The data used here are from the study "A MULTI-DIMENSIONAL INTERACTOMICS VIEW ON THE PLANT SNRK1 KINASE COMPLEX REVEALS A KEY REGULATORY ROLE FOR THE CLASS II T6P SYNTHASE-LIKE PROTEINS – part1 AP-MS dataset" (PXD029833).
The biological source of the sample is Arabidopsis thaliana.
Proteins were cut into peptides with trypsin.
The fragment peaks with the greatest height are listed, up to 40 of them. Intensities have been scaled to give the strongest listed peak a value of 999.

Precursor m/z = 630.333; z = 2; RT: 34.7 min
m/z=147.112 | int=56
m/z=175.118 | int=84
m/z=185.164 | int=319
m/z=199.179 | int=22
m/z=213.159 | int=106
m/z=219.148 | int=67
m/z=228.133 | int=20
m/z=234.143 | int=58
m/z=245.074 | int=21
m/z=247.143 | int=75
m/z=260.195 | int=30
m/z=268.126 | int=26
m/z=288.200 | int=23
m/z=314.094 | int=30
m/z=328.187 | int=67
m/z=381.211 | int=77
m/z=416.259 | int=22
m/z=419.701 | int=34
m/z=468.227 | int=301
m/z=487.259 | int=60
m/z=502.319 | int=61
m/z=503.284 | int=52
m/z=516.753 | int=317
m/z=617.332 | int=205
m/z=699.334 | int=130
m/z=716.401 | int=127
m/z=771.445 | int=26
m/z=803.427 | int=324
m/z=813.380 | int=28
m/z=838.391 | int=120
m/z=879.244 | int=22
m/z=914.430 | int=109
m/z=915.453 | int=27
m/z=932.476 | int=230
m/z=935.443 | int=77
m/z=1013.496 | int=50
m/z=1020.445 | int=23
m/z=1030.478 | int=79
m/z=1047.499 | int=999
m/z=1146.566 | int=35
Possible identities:
1) LVDESVNSQLR (almost certain)
Molecular formula: C52H90N16O20 | Monoisotopic mass: 1258.6517 Da | Intensity explained: 59% | Backbone bonds with an ion: 9 of 10 | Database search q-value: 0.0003
Matched peaks: [(175.118, "y1"), (185.164, "a2"), (213.159, "b2"), (245.074, "DE internal"), (288.200, "y2"), (328.187, "b3"), (416.259, "y3"), (617.332, "y5"), (716.401, "y6"), (803.427, "y7"), (915.453, "y8-NH3"), (932.476, "y8"), (1030.478, "y9-NH3"), (1047.499, "y9"), (1146.566, "y10")]